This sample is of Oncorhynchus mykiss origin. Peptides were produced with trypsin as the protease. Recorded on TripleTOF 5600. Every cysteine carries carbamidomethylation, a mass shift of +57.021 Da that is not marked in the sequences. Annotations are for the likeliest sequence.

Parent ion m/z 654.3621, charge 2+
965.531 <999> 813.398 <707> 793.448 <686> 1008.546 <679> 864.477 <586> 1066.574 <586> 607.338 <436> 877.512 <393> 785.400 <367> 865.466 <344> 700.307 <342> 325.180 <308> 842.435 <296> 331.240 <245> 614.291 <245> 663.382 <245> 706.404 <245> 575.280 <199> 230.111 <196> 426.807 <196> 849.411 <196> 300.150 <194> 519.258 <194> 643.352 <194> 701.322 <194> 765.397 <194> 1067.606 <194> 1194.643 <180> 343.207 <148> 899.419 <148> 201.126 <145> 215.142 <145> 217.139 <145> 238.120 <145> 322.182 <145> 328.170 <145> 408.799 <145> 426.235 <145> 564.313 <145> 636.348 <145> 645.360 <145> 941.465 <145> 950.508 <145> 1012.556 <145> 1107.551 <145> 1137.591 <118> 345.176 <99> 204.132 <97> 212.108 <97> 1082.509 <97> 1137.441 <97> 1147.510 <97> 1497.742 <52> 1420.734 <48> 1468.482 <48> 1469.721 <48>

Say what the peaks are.
y3 331.240; y5 607.338; y6 706.404; y7 793.448; y8 864.477; y9 965.531; y10 1066.574; y12 1194.643; b5-H2O 426.235; precursor-H2O(2+) 645.360; internal GAT 230.111; internal ATTA 345.176

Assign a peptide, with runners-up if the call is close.
LGATTASVFEALK
How sure: 0.99
Alternative assignments: none

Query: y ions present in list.
y3, y5, y6, y7, y8, y9, y10 and y12.

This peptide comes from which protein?
Vitellogenin domain-containing protein (LOC110529382, A0A8C7PBK7), residues 3046 to 3058; number of other genes with the same peptide: 1.